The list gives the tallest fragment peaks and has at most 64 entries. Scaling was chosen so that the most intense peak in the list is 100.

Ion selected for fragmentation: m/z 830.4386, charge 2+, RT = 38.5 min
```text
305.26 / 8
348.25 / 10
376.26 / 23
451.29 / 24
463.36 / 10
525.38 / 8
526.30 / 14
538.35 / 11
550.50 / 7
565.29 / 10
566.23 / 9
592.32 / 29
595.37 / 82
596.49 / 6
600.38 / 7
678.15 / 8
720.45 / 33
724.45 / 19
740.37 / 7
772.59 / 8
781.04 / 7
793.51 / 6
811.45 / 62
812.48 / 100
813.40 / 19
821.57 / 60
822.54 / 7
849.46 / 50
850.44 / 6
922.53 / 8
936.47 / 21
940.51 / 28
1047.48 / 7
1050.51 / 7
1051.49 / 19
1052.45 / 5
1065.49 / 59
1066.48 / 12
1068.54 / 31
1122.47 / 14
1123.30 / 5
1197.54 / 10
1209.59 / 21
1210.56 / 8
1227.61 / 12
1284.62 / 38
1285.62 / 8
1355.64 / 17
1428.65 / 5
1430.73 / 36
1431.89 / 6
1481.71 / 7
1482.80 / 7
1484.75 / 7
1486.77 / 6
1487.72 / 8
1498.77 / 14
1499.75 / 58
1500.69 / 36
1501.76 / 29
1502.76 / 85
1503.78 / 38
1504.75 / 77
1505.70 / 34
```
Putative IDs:
1. (+304.21)-ASEQESEGSK(+304.21) (99%)
Mods: a TMTpro tag on the N-terminus and a TMTpro tag on K10
Calculated mass: 1658.8608 Da
Precursor error: +1.1 ppm
Explained intensity: 51%
Cleavages seen: 9 of 9
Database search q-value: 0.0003
From protein: AT-rich interactive domain-containing protein 5B (ARID5B, Q14865)
Species: Homo sapiens
Measured neutral mass: 1658.863 Da
Stretches of unproven order: none
Annotated peaks: y(1) at 451.29, y(2) at 538.35, y(3) at 595.37, y(4) at 724.45, y(5) at 811.45, y(6) at 940.51, y(7) at 1068.54, y(8) at 1197.54, y(9) at 1284.62, b(1) at 376.26, b(2) at 463.36, b(3) at 592.32, b(4) at 720.45, b(5) at 849.46, b(6) at 936.47, b(7) at 1065.49, b(8) at 1122.47, b(9) at 1209.59, y(5)-18 at 793.51, y(6)-18 at 922.53, y(7)-18 at 1050.51, y(7)-17 at 1051.49, b(7)-18 at 1047.48, a(1) at 348.25, precursor-18^2+ at 821.57, y(3) isotope at 596.49, b(5) isotope at 850.44, y(7)-17 isotope at 1052.45, b(7) isotope at 1066.48, b(8) isotope at 1123.30, b(9) isotope at 1210.56, y(9) isotope at 1285.62

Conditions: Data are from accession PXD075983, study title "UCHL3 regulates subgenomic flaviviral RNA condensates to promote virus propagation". Sample species: Homo sapiens. The study asks which host proteins associate with Zika virus subgenomic flaviviral RNA (sfRNA) during infection. HEK293 cells expressing a BoxB-tagged sfRNA or a control RNA motif together with the BASU biotin ligase were infected with Zika virus or mock-infected, and biotinylated proteins were captured on streptavidin and quantified by isobaric-labelled LC-MS/MS. Biotin-labelled proteins captured on streptavidin magnetic beads, eluted by boiling, digested, TMT labelled, peptides fractionated; LC-MS/MS on Q Exactive Orbitrap. Experimental condition: strain: HEK293; material: streptavidin pulldown of cell lysate; extract: biotinylated proteins (BASU proximity labelling, streptavidin enrichment); mixed conditions: ZIKV sfRNA-BoxB or control RNA motif, Zika virus or mock infection. The protease here was trypsin. The mass spectrometer used was Q Exactive HF, with CID as the fragmentation method. Fragment tolerance: 0.5 m/z.